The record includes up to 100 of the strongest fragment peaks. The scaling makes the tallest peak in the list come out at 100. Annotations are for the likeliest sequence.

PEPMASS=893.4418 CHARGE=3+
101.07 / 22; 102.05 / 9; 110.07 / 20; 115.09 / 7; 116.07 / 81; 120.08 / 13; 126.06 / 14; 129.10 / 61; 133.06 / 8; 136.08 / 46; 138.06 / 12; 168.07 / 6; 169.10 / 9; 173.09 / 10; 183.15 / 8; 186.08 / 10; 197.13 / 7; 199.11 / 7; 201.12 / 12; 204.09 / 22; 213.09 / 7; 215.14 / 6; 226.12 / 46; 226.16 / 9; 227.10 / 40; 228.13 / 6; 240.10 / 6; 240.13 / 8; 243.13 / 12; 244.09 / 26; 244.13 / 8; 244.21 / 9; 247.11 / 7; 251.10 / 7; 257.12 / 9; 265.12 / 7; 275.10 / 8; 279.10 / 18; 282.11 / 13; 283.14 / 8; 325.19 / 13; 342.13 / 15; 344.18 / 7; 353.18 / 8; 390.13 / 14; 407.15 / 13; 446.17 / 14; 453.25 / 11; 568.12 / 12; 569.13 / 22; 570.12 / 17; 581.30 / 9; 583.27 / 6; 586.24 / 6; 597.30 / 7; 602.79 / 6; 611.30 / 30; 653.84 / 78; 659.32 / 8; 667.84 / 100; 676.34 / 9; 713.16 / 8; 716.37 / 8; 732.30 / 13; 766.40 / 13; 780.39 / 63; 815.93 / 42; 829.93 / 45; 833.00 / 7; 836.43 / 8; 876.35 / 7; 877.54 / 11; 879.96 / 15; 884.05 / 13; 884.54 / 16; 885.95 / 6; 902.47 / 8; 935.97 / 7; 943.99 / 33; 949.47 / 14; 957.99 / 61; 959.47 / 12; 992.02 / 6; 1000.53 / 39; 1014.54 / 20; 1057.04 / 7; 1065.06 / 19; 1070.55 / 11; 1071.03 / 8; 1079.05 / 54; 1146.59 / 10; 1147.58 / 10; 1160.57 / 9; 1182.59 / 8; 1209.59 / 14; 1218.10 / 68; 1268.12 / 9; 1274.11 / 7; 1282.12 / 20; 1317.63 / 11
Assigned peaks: y1 +P (116.07), y2 +Q (244.13), b5 (676.34), b10++ (611.30), b11++ +L (667.84), b12++ +P (716.37), b13++ +Q (780.39), b14++ +V (829.93), b16++ +QQ (957.99), b17++ +I (1014.54), b18++ +E (1079.05), b19++ +Y (1160.57), b20++ +D (1218.10), b21++ +Q (1282.12), y2-H2O (226.12), y2-NH3 (227.10), y3-NH3 (342.13), b5-NH3 (659.32), b10-NH3++ (602.79), b16-NH3++ (949.47), b18-NH3++ (1070.55), b20-NH3++ (1209.59), internal-LE-CO (215.14), internal-NL (228.13), internal-LE (243.13), internal-DQ (244.09), internal-YD-CO (251.10), internal-QQ (257.12), internal-YD (279.10), internal-PQV (325.19), internal-YDQ (407.15), internal-PQVQ (453.25), immonium Q (101.07), immonium E (102.05), immonium Y (136.08)
Candidates, best first:
  RYNLERMSNGLPQVQQIEYDQP (confidence 99%)
PTMs: none
Error: +4.4 ppm
Share of listed intensity explained: 52%
Taxon: Diaphorina citri

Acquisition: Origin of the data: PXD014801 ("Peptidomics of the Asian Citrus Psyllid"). The sample was obtained from Diaphorina citri. Which protease was used? None; the peptides were measured undigested. Instrument for these spectra: Orbitrap Fusion Lumos.